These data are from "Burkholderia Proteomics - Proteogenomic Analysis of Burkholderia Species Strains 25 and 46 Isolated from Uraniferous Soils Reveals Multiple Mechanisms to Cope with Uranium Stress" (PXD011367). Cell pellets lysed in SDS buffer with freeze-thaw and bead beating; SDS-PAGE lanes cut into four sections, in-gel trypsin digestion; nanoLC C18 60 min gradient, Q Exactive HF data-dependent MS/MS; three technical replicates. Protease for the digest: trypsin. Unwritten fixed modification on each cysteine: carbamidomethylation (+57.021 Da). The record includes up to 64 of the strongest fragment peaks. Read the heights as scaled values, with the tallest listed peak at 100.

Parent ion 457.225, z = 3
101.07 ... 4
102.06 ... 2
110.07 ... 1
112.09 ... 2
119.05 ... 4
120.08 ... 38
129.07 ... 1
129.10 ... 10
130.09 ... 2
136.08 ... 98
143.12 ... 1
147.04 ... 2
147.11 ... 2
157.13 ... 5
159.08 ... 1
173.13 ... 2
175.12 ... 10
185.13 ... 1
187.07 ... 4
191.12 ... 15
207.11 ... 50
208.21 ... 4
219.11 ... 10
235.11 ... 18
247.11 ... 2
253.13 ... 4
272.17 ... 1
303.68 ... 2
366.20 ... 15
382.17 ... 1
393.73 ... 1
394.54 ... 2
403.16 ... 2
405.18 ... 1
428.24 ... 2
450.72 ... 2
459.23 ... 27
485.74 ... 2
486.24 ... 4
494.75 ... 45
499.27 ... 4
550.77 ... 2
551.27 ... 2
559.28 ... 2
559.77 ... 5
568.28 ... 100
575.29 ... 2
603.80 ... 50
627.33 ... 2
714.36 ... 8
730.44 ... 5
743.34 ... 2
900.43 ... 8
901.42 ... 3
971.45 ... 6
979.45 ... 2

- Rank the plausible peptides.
  * YAFAGESQANRR (near certain, 99%)

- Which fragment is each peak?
  101.07 -> imm(Q); 102.06 -> imm(E); 112.09 -> imm(R-NH3); 120.08 -> imm(F); 129.07 -> int AG; 136.08 -> imm(Y); 159.08 -> int GE-CO; 175.12 -> y1; 187.07 -> int GE; 191.12 -> int AF-CO; 207.11 -> a2; 219.11 -> int AF; 235.11 -> b2; 366.20 -> y6++; 382.17 -> b3; 428.24 -> y3-NH3; 450.72 -> y8-NH3++; 459.23 -> y8++; 485.74 -> y9-H2O++; 486.24 -> y9-NH3++; 494.75 -> y9++; 499.27 -> y4-NH3; 559.28 -> y10-H2O++; 559.77 -> y10-NH3++; 568.28 -> y10++; 603.80 -> y11++; 627.33 -> y5-NH3; 714.36 -> y6-NH3; 900.43 -> y8-NH3; 971.45 -> y9-NH3